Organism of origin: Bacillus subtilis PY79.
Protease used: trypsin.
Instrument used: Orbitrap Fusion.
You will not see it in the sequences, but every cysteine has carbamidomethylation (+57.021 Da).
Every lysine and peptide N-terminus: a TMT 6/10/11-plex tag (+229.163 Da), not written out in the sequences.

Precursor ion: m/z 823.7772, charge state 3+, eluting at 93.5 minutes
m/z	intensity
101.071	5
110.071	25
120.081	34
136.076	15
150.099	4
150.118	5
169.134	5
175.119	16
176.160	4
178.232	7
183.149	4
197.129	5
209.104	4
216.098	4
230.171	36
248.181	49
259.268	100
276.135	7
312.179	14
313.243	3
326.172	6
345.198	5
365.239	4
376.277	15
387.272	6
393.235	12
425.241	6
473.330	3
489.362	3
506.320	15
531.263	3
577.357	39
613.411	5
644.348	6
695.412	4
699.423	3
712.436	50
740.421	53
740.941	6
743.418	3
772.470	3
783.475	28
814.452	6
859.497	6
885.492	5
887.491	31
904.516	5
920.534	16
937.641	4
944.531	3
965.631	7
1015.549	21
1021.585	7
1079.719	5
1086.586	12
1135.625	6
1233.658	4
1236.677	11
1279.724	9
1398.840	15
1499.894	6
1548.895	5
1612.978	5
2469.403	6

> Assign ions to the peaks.
175.12	y1
387.27	y3
712.44	y6
783.48	y7
920.53	y8
1021.59	y9
1135.63	y10
1236.68	y11
393.24	b1
506.32	b2
577.36	b3
740.42	b4
887.49	b5
1015.55	b6
1086.59	b7
1233.66	b8
695.41	y6-NH3
365.24	a1
859.50	a5
169.13	PV-CO internal
197.13	PV internal
209.10	HA internal
216.10	TN internal
276.14	FQ internal
326.17	PVE internal
425.24	PVEV internal
101.07	immonium Q
110.07	immonium H
120.08	immonium F
136.08	immonium Y
230.17	tag ion

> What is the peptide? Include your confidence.
1) YIAYFQAFTNTHAPVEVLR | 99%